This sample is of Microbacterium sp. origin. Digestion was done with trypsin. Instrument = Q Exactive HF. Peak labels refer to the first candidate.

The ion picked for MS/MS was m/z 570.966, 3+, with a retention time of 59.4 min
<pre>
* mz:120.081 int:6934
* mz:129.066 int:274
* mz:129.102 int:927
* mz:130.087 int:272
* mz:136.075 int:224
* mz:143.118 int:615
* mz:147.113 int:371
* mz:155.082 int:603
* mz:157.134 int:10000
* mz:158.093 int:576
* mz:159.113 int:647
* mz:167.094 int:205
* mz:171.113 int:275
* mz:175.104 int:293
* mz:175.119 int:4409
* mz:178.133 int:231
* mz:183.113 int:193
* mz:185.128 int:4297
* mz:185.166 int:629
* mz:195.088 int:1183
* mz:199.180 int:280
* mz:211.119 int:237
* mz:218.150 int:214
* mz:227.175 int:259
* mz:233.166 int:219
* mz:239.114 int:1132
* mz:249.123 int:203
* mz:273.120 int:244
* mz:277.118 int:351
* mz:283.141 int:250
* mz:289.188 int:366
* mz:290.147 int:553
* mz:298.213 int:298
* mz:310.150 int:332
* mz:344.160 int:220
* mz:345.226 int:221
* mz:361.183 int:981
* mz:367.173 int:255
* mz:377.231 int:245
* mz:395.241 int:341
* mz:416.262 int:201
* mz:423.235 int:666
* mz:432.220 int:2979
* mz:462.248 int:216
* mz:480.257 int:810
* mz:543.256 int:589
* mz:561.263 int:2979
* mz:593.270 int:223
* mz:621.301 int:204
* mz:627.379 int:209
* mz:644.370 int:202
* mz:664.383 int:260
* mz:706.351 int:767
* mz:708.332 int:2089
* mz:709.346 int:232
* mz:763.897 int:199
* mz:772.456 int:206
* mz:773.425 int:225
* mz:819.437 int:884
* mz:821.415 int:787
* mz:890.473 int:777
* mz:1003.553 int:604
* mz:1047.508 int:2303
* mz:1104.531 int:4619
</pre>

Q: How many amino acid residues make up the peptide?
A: 16 residues.

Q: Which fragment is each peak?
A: y1 +R = 175.119; y2 +D = 290.147; y3 +A = 361.183; y4 +A = 432.220; y5 +E = 561.263; y6 +F = 708.332; y7 +L = 821.415; y9 +PE = 1047.508; y10 +G = 1104.531; y11^2 +H = 621.301; b2 +AL = 185.128; b3 +L = 298.213; b7 = 664.383; b9 +PE = 890.473; b10 +L = 1003.553; y1-NH3 = 158.093; y2-NH3 = 273.120; y3-NH3 = 344.160; y5-H2O = 543.256; a2 = 157.134; int GP = 155.082; int HG-CO = 167.094; int HG = 195.088; int LL-CO = 199.180; int TH-CO = 211.119; int LL = 227.175; int TH = 239.114; int FE-CO = 249.123; int FE = 277.118; int ATH = 310.150; int ATHG = 367.173; int LATH = 423.235; imm. F = 120.081

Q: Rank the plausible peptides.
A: ALLATHGPELFEAADR
Reliability: very high

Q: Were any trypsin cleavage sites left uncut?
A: It has none.

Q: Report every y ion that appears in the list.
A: y1, y2, y3, y4, y5, y6, y7, y9, y10 and y11.

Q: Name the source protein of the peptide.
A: Homoserine dehydrogenase (PWF71_10095, A0AAJ5SJR3, Microbacterium maritypicum), residues 107 to 122; the same sequence is also encoded elsewhere (other genes: 2).